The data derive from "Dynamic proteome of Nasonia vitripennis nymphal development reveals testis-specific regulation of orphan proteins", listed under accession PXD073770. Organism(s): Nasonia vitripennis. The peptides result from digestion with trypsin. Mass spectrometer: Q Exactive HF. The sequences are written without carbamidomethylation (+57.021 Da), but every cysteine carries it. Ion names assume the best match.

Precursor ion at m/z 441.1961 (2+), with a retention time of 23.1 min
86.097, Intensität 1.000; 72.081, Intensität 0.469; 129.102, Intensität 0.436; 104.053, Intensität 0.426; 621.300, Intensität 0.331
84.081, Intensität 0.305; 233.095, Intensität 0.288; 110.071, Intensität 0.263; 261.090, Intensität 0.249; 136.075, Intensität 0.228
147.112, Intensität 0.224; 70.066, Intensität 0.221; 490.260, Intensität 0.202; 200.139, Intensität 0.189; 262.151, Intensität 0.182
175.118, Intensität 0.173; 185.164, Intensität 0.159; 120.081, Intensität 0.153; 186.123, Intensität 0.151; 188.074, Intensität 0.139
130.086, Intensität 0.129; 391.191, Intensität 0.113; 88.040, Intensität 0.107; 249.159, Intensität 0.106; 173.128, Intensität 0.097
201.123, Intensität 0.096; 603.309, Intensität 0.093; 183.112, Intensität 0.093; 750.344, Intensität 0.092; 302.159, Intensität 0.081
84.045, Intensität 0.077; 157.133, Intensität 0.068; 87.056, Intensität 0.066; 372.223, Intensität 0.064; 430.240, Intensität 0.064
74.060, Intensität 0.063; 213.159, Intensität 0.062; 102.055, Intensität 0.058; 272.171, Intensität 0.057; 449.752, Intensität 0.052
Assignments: 175.118 is y1 | 262.151 is y2 | 391.191 is y3 | 490.260 is y4 | 621.300 is y5 | 750.344 is y6 | 261.090 is b2 | 233.095 is a2 | 72.081 is immonium V | 84.045 is immonium E-18 | 102.055 is immonium E | 104.053 is immonium M
Interpretation: MEMVESR
Certainty: 99%
Other possibilities: none found
Matched intensity: 36%; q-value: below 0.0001